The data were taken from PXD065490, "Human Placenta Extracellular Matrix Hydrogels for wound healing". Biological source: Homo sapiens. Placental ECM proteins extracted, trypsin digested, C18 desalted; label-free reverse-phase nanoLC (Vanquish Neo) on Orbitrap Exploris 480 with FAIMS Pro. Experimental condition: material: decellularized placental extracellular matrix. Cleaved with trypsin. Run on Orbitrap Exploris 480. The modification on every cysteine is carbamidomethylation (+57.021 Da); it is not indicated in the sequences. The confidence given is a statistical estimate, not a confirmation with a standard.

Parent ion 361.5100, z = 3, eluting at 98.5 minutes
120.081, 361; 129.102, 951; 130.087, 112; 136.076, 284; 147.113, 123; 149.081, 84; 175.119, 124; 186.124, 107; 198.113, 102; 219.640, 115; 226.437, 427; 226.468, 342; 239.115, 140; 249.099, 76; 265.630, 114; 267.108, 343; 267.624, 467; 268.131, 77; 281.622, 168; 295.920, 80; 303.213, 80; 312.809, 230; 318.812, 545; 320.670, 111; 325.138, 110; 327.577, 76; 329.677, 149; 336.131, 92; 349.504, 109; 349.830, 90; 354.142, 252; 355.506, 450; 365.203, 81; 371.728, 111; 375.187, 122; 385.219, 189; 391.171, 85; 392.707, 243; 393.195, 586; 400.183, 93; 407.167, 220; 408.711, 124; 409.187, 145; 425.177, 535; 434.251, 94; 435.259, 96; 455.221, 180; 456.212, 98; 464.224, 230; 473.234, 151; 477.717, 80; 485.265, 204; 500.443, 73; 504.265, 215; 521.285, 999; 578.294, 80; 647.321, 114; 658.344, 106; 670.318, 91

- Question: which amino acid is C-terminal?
  Lysine (K)

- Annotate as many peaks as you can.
  y(1) +K 147.113
y(2) +R 303.213
y(3) +M 434.251
y(4) +S 521.285
y(5) +H 658.344
y(5)^2 329.677
y(7)^2 +SA 408.711
y(8)^2 +E 473.234
b(2) +HE 267.108
b(3) +S 354.142
b(4) +A 425.177
b(5)^2 +H 281.622
b(6)^2 +S 325.138
y(1)-H2O 129.102
y(1)-NH3 130.087
y(4)-NH3 504.265
y(5)-H2O^2 320.670
y(8)-H2O^2 464.224
b(2)-H2O 249.099
b(3)-H2O 336.131
b(4)-H2O 407.167
a(2) 239.115
parent-H2O^3 355.506

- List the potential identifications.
  HESAHSMRK
Reliability: very high, 99%

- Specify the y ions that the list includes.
  y1, y2, y3, y4, y5, y7 and y8.

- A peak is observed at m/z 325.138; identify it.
  Peak m/z 325.138 -> b(6)^2: the first 6 residues (HESAHS), charge 2+.